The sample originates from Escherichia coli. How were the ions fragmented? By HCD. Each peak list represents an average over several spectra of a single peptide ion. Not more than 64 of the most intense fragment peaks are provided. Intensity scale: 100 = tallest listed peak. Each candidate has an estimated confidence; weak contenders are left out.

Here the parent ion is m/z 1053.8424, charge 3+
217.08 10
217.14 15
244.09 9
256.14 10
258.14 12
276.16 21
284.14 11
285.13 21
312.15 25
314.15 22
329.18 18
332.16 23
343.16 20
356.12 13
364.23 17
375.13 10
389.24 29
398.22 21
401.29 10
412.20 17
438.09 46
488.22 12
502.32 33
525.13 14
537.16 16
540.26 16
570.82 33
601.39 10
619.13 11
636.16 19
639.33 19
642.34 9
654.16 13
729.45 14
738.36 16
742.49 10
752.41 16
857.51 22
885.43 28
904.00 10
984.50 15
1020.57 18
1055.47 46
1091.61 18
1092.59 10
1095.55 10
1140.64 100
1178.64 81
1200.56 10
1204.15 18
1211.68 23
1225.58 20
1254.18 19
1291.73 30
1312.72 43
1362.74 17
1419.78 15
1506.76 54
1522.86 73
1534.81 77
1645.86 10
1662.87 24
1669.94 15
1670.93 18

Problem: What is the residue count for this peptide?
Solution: Its length is 27 residues.

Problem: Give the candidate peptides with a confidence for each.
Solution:
- GNC(triox)DSEVDQMLLHFPITAPWQQVLLEK (confidence 99%)

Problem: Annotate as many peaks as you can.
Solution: 258.14: y2-H2O; 276.16: y2; 343.16: VDQ internal; 364.23: LLH internal; 375.13: DQM internal; 389.24: y3; 398.22: LHF internal; 412.20: PWQ internal; 438.09: b4; 488.22: DQML internal; 502.32: y4; 525.13: b5; 540.26: PWQQ internal; 570.82: y9^2; 601.39: y5; 636.16: b6-H2O; 639.33: PWQQV internal; 654.16: b6; 729.45: y6; 752.41: PWQQVL internal; 857.51: y7; 904.00: y15^2; 1140.64: y9; 1204.15: y20^2; 1211.68: y10; 1312.72: y11; 1522.86: y13; 1669.94: y14; 1670.93: y14 M+1

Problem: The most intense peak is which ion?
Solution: m/z 1140.64 corresponds to y9, i.e. the last 9 residues (PWQQVLLEK), charge 1+.

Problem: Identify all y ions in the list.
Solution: y2, y3, y4, y5, y6, y7, y9, y10, y11, y13, y14, y15 and y20.